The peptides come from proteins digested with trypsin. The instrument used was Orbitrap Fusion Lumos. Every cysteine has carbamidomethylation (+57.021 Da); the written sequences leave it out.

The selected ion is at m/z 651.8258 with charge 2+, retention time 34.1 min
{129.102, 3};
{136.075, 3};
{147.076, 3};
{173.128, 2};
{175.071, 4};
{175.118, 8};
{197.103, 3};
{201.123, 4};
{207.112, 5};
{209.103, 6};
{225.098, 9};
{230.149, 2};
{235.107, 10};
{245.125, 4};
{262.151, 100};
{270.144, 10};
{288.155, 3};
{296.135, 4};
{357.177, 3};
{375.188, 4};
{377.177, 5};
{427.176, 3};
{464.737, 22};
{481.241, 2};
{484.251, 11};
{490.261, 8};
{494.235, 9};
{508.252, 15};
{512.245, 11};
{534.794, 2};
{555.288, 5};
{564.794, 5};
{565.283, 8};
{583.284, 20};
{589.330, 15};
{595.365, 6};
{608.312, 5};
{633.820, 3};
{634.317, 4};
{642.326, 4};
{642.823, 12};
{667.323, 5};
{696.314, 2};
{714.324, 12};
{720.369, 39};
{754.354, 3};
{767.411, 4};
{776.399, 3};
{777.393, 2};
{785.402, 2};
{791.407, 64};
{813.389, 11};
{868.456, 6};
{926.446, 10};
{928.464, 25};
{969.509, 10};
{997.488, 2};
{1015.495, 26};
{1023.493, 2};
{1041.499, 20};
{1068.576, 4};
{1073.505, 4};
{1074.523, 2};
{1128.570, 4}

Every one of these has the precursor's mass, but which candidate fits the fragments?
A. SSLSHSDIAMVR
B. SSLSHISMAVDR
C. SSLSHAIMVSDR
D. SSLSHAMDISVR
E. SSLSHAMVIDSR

It is E, SSLSHAMVIDSR.

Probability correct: 0.99
Peak assignments:
mz,ion
175.12,y1
262.15,y2
377.18,y3
490.26,y4
589.33,y5
720.37,y6
791.41,y7
928.46,y8
464.74,y8^2+
1015.50,y9
508.25,y9^2+
564.79,y10^2+
608.31,y11^2+
175.07,b2
288.16,b3
375.19,b4
512.25,b5
583.28,b6
714.32,b7
813.39,b8
1041.50,b10
245.13,y2-NH3
997.49,y9-H2O
270.14,b3-H2O
357.18,b4-H2O
494.24,b5-H2O
696.31,b7-H2O
1023.49,b10-H2O
147.08,a2
484.25,a5
555.29,a6
642.82,p-H2O^2+
173.13,internal SL-CO
197.10,internal SH-CO
201.12,internal SL
209.10,internal HA
225.10,internal SH
296.14,internal SHA
427.18,internal SHAM